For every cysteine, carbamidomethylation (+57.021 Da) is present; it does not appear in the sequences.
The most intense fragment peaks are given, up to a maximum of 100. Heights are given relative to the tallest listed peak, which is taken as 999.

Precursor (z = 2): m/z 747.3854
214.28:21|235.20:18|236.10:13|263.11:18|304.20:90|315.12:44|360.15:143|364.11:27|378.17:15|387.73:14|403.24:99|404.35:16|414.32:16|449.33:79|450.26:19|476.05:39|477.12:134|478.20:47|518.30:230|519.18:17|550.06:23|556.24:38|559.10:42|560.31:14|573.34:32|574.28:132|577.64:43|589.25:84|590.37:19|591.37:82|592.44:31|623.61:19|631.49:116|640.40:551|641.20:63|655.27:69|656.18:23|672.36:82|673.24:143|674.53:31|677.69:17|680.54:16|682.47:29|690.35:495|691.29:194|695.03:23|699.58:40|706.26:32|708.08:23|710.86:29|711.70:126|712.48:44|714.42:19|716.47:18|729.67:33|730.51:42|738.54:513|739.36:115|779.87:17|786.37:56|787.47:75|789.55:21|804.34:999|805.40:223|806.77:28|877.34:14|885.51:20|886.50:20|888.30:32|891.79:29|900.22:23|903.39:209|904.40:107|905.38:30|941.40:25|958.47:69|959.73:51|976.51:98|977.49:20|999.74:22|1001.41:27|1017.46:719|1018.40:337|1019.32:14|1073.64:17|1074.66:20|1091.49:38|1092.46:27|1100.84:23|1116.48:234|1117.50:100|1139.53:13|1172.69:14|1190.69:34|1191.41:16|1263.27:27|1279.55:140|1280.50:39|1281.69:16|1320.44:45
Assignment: ITYVNVNTADVER
How sure: secure, 99%
Mods: none; Molecular formula: C64H104N18O23; Calculated mass: 1492.7522 Da; Precursor error: +2.7 ppm; Matched intensity: 78%; Backbone bonds with an ion: 10 of 12; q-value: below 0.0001
Assigned peaks: y2 = 304.20 | b3-18 = 360.15 | y3 = 403.24 | y3 M+1 = 404.35 | a4 = 449.33 | b4 = 477.12 | b4 M+1 = 478.20 | y4 = 518.30 | y4 M+1 = 519.18 | b5-18 = 573.34 | b5-17 = 574.28 | y5 = 589.25 | y5 M+1 = 590.37 | b5 = 591.37 | b5 M+1 = 592.44 | y11-18^2 = 631.49 | y11^2 = 640.40 | b6-18 = 672.36 | y6-17 or b6-17 = 673.24 | y6 = 690.35 | y6 M+1 = 691.29 | precursor-18^2 = 738.54 | y7 = 804.34 | y7 M+1 = 805.40 | y8 = 903.39 | y8 M+1 = 904.40 | b9-18 = 958.47 | b9 = 976.51 | b9 M+1 = 977.49 | y9 = 1017.46 | y9 M+1 = 1018.40 | b10 = 1091.49 | b10 M+1 = 1092.46 | y10 = 1116.48 | y10 M+1 = 1117.50 | b11 = 1190.69 | y11 = 1279.55 | y11 M+1 = 1280.50

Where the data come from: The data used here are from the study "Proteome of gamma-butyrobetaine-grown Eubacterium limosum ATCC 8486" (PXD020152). The sample derives from Eubacterium limosum. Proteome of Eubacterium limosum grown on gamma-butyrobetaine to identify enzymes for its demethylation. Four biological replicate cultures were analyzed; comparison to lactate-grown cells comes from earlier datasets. Recorded for this sample: strain: ATCC 8486; genome: CP019962.1; material: cells; treatment: gamma-butyrobetaine as growth substrate; dose: 50 mM; medium: defined anaerobic low salt medium. Cleavage enzyme: trypsin. The mass spectrometer used for acquisition was Orbitrap Fusion. Expect fragment mass errors of up to 0.5 m/z.